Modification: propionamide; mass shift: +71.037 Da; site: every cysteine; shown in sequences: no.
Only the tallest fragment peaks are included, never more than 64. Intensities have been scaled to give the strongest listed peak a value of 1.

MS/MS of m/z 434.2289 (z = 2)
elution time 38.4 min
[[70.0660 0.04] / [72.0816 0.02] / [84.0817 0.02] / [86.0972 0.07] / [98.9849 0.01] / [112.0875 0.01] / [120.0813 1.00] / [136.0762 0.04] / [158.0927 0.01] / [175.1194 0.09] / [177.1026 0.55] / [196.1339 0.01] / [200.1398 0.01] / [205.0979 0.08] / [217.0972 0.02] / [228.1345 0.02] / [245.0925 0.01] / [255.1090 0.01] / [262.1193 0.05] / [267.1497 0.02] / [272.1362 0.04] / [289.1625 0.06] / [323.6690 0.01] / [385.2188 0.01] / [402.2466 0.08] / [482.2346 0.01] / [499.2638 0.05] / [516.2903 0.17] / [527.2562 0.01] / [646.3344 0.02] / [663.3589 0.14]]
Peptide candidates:
- GFFNLNR	high
Molecular formula: C40H58N12O10 | Calculated monoisotopic mass: 866.4399 Da | Error: +3.9 ppm | Share of listed intensity explained: 91% | Backbone bonds with an ion: 5 of 6 | Taxon: Homo sapiens | Residues the ladder does not order: G1-F2
Marked peaks: {"imm(L/I)": 86.0972, "imm(R-NH3)": 112.0875, "imm(F)": 120.0813, "y1-NH3": 158.0927, "y1": 175.1194, "a2": 177.1026, "NL-CO internal": 200.1398, "b2": 205.0979, "NL internal": 228.1345, "FN internal": 262.1193, "y2-NH3": 272.1362, "y2": 289.1625, "y5-NH3++": 323.6690, "y3-NH3": 385.2188, "y3": 402.2466, "y4-NH3": 499.2638, "y4": 516.2903, "y5-NH3": 646.3344, "y5": 663.3589}

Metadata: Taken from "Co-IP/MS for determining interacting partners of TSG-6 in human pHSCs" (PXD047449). In terms of species, the sample is from Homo sapiens. Recorded for this sample: material: primary hepatic stellate cells; treatment: vehicle (PBS); time: 1 h; extract: anti-His tag co-immunoprecipitation. The proteins underwent trypsin digestion. Fragmentation by HCD; spectra measured on Orbitrap Fusion.